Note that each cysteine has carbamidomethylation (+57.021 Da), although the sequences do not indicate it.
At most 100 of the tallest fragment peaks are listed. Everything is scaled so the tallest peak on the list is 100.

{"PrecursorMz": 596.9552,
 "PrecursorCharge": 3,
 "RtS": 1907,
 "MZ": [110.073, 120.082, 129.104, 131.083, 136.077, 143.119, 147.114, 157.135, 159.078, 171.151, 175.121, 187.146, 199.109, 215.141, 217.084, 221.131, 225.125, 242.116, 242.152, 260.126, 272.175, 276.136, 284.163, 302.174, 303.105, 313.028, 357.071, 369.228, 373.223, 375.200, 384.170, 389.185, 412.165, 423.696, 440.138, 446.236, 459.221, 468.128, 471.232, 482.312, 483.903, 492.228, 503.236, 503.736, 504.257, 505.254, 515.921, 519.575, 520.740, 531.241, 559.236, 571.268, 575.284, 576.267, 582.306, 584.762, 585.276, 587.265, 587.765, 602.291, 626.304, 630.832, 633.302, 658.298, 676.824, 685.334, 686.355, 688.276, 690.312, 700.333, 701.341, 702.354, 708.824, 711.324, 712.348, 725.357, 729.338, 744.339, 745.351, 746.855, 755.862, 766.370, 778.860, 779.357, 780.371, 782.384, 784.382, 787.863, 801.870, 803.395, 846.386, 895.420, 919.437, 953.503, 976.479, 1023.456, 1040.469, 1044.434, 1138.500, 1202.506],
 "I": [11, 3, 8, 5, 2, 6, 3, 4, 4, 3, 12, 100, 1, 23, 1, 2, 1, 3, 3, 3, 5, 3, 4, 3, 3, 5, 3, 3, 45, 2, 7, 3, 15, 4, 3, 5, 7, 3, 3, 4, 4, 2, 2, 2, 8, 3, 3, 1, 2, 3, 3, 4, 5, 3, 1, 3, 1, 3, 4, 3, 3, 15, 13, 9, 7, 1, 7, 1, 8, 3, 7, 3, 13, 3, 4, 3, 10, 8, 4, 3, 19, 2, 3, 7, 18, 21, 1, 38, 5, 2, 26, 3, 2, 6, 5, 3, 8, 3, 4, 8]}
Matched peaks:
175.12: y1+ +R
373.22: y3+ +PT
602.29: y5+ +ND
846.39: y7+ +PM[+15.9949]
423.70: y7++
492.23: y8++ +H
1040.47: y9+ +G
520.74: y9++
584.76: y10++ +Q
658.30: y11++ +F
744.34: y13++ +AT
787.86: y14++ +S
215.14: b2+ +TL
302.17: b3+ +S
708.82: b13++
685.33: y6-CH4SO+
782.38: y7-CH4SO+
626.30: y11-CH4SO++
712.35: y13-CH4SO++
755.86: y14-CH4SO++
778.86: y14-H2O++
284.16: b3-H2O+
585.28: b11-H2O++
187.15: a2+
131.08: internal SA-CO
159.08: internal SA
199.11: internal PT
242.12: internal SAT-H2O
260.13: internal SAT
276.14: internal FQ
110.07: imm(H)
120.08: imm(F)
Interpretation: TLSATFQGHPM[+15.9949]NDPTR [0.99]
PTMs: oxidation on M11
Intensity explained: 56%
Bonds covered: 10 of 15
From protein: Glycosylated lysosomal membrane protein (GLMP, Q8WWB7)
Position in protein: 168-183
Protein's organism: Homo sapiens
Observed mass: 1787.844 Da
Residues whose order the peaks leave open: T1-L2, A4-T5, P10-M11, N12-D13, P14-T15

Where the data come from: organism=Homo sapiens. For these spectra the fragmentation method was HCD.